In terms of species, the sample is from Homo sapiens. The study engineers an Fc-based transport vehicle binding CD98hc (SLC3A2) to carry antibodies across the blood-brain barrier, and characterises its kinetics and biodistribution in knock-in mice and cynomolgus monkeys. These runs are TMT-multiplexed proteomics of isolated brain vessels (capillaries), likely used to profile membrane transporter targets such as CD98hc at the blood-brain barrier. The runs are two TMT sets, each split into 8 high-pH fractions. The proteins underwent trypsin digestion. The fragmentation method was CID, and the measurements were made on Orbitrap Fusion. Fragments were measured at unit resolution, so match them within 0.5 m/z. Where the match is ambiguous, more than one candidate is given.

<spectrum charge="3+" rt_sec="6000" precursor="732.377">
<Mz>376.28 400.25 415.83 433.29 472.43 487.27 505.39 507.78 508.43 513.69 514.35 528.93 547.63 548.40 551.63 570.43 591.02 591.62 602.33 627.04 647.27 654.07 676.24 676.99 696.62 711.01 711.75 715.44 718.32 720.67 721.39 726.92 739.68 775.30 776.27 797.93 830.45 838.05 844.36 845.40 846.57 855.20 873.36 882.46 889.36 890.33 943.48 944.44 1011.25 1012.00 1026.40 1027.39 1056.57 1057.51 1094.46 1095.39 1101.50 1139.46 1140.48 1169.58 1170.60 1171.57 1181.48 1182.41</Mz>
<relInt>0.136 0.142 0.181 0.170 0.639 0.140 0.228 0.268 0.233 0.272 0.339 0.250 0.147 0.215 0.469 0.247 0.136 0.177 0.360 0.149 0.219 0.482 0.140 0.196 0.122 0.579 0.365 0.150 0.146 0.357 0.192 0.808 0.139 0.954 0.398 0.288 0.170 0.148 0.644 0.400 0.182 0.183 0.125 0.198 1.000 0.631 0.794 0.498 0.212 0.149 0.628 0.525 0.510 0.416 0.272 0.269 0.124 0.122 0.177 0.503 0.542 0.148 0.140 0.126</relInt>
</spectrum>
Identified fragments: {"400.25": "y4", "647.27": "y6", "718.32": "y7", "775.30": "y8", "889.36": "y9", "1026.40": "y10", "513.69": "y10²⁺", "1139.46": "y11", "627.04": "y12²⁺", "676.24": "y13²⁺", "602.33": "b3", "715.44": "b4", "844.36": "b5", "943.48": "b6", "1056.57": "b7", "1169.58": "b8", "654.07": "b9²⁺", "711.01": "b10²⁺", "739.68": "b11²⁺", "1011.25": "b17²⁺", "487.27": "y5 or b2", "570.43": "y11²⁺ or y16³⁺", "855.20": "y16²⁺ or b13²⁺", "776.27": "y8+i", "845.40": "b5+i", "890.33": "y9+i", "944.44": "b6+i", "1057.51": "b7+i"}
Putative peptide: (tmt)-EQDLEVILHNGAC(cam)SPGAR (confidence 99%)
Elemental formula: C89[13C]4H152N27[15N]O31S | Calculated monoisotopic mass: 2194.1004 Da | Matched intensity: 55% | Bonds covered: 12 of 17 | Protein: von Willebrand factor (VWF, P04275) | Protein positions: 1981-1998 | Taxon: Homo sapiens | Order taken from the database: E1-D3, C13-S14, P15-A17